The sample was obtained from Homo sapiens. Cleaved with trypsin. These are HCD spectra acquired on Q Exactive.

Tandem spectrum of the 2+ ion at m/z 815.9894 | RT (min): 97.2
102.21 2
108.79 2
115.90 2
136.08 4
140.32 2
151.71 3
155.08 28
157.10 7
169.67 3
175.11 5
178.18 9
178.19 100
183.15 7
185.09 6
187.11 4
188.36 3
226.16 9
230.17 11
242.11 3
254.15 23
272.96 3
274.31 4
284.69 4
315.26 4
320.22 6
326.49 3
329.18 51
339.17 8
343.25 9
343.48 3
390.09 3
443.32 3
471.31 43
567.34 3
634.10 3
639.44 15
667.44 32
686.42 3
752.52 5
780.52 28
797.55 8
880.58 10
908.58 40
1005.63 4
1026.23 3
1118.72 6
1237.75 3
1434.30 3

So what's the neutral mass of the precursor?
1629.964 Da, found by subtracting 1.00728 from the m/z and multiplying the difference by 2.

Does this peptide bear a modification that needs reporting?
Yes, namely a TMT 6/10/11-plex tag on the N-terminus.

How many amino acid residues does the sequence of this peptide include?
Number of residues: 14.

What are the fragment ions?
ion	m/z
y4	329.18
b2	471.31
b6	908.58
b4	667.44
int PG	155.08
b5	780.52
int PGV	254.15
a4	639.44
cleaved tag	230.17
a6	880.58
b1	343.25
int PSPG	339.17
y2-H2O	157.10
b8	1118.72
int PS	185.09
a5	752.52
y2	175.11
b7	1005.63
a1	315.26
int SPG	242.11
a2	443.32

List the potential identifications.
#1 [TMT6plex]-LQPVLQPLPSPGVG: 99%

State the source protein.
Collagen alpha-3(VI) chain (COL6A3, P12111), residues 1216 to 1229.